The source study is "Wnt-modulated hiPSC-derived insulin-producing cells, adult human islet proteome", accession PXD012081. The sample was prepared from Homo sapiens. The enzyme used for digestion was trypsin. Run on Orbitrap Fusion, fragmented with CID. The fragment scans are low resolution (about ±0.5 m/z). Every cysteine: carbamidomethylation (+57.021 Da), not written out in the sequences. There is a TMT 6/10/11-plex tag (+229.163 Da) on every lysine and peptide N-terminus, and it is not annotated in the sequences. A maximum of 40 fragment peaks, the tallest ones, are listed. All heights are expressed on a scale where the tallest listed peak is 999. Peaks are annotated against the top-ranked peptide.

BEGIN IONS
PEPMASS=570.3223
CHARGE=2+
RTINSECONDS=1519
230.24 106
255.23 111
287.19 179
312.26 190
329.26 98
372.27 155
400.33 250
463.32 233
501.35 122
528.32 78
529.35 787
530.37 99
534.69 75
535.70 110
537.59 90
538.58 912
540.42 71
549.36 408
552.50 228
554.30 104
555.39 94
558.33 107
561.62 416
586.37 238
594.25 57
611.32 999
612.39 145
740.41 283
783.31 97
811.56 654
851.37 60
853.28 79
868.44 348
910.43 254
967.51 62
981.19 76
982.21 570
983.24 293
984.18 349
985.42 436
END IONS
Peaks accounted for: 255.23 y2-NH3+; 287.19 b1+; 312.26 y3-NH3+; 329.26 y3+; 372.27 a2+; 400.33 b2+; 501.35 a3+; 529.35 b3+; 530.37 b3+ isotope; 554.30 y5+; 558.33 a4+; 561.62 precursor-H2O++; 586.37 b4+; 594.25 y6-NH3+; 611.32 y6+; 612.39 y6+ isotope; 740.41 y7+; 811.56 b6+; 851.37 b7-NH3+; 868.44 b7+
Assignment: GIQ[+0.9840]GPQGPR (near certain, 99%)
Modifications: deamidation on Q3
Monoisotopic mass: 1138.6298 Da
Mass error: +0.3 ppm
Bond coverage: 6 of 8
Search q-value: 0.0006
Protein match: Collagen alpha-1(II) chain (COL2A1, P02458)
Taxon: Homo sapiens